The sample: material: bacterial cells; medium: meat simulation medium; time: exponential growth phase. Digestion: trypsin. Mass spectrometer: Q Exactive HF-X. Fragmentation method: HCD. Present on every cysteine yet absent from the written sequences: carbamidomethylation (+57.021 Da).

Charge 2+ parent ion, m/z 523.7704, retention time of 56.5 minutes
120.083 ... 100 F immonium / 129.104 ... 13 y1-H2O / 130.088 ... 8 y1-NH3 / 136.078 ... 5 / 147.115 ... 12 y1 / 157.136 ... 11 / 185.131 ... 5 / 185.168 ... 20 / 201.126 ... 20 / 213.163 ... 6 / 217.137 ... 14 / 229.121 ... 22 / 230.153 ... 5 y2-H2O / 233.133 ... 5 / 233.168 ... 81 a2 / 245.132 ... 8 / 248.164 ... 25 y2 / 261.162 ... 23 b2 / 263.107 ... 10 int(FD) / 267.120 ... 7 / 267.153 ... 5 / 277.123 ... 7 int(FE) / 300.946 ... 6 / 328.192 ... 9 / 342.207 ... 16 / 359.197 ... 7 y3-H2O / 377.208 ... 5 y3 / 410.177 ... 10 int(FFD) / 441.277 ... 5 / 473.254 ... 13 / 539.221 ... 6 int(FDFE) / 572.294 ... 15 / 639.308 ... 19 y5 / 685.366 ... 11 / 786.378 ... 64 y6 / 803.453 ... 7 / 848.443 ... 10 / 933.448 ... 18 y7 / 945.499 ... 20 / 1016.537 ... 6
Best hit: LFFDFETK (confidence 0.99)
Modifications: none
Elemental formula: C52H71N9O14
Calculated mass: 1045.5120 Da
Error: +13.6 ppm
Matched intensity: 63%
Backbone bonds with an ion: 6 of 7
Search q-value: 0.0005
From protein: DUF4097 domain-containing protein (CKN69_02185, A0A7Z8D0L7)
Observed mass: 1045.526 Da
Residues whose order the peaks leave open: D4-F5